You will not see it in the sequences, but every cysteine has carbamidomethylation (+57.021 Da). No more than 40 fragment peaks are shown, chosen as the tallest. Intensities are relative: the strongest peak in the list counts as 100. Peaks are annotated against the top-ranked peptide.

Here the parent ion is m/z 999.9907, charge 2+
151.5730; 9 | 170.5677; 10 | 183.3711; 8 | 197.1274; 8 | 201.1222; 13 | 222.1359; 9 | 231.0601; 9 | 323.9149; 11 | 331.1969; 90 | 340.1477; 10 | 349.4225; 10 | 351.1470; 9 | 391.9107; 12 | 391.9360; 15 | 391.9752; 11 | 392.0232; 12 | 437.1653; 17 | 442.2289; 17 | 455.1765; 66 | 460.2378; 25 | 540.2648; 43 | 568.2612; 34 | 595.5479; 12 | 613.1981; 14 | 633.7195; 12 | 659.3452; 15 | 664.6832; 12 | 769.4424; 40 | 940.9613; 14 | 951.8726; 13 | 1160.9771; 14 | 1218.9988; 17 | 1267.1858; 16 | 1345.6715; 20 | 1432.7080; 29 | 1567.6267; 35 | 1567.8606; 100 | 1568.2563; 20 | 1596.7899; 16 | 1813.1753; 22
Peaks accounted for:
- 197.1274: a2
- 331.1969: y3
- 340.1477: b3
- 437.1653: b4-H2O
- 442.2289: y4-H2O
- 455.1765: b4
- 460.2378: y4
- 540.2648: a5
- 568.2612: b5
- 769.4424: y7
Best match: [Gln->pyro-Glu]-QIDDISCSLTNPIVEPSK
Certainty: 90%
PTMs: cyclisation to pyroglutamate on the N-terminus | Matched intensity: 40% | Cleavages seen: 6 of 17 | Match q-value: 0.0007 | Stretches of unproven order: Q1-D3, S6-N11, P12-V14, P16-K18

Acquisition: Biological source: Schistosoma mansoni. Conditions of this sample: material: esophageal fragment of adult worm; time: adult, 45 days after mouse infection. The sample was digested using trypsin. The instrument was Q Exactive HF.